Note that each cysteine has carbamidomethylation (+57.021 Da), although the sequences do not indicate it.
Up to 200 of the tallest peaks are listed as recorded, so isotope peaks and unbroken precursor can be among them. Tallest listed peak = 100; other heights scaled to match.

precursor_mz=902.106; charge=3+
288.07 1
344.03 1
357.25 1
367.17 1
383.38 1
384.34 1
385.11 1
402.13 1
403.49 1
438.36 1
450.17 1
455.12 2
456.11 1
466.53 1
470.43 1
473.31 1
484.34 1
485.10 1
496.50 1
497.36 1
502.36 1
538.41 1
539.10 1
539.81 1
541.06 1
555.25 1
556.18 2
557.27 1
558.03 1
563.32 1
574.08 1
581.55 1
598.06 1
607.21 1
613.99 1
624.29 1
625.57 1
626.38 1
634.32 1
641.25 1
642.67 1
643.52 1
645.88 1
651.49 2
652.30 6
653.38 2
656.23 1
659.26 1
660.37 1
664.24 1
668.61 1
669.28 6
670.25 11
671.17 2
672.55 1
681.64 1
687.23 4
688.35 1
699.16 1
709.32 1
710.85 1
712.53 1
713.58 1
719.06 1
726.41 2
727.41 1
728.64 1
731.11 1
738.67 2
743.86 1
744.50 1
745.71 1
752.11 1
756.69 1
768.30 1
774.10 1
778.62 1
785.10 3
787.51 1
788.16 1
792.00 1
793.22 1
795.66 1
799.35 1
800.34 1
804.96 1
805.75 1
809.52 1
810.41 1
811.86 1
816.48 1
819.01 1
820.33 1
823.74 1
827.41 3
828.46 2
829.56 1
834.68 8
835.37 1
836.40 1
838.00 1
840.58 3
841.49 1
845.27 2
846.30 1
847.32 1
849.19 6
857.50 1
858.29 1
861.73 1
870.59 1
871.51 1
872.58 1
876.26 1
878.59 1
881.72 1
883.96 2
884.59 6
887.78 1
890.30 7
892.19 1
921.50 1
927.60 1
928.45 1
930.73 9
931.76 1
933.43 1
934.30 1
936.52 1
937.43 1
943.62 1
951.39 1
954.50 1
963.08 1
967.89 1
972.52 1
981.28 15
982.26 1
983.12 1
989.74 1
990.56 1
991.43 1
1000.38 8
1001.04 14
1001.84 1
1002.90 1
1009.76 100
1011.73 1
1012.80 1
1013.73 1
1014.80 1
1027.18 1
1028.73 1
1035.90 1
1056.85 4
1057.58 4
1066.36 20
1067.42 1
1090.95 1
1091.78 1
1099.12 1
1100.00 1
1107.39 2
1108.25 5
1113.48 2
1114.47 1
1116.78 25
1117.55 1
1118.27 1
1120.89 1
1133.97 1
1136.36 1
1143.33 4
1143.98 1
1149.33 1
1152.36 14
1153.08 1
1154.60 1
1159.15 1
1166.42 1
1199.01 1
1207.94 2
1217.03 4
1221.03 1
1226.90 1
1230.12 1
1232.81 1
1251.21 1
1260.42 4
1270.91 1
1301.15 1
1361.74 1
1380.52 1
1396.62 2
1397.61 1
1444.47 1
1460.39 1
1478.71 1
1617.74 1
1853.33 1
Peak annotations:
1113.48 y11
785.10 y16^2
849.19 y17^2
930.73 y18^2
981.28 y19^2
1009.76 y20^2
1066.36 y21^2
1116.78 y22^2
1152.36 y23^2
1217.03 y24^2
1260.42 y25^2
687.23 b7
455.12 b5-H2O
556.18 b6-H2O
669.28 b7-H2O
670.25 b7-NH3
726.41 b8-H2O
827.41 b9-H2O
456.11 b5-H2O 13C
671.17 b7-NH3 13C
688.35 b7 13C
727.41 b8-H2O 13C
828.46 b9-H2O 13C
1114.47 y11 13C
Hits:
* ANSEATLGTYQGDAVLGEGASESLHVK: 99%
Calculated mass: 2703.2988 Da; Bond coverage: 11 of 26; Precursor neutral mass: 2703.296 Da

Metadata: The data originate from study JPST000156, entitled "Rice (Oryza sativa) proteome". The material is from Oryza sativa. Recorded for this sample: material: undifferentiated cultured cells; extract: tryptic digest. The digesting enzyme was trypsin. MS used: LTQ Orbitrap. Fragment masses are of low resolution, good to about 0.5 m/z.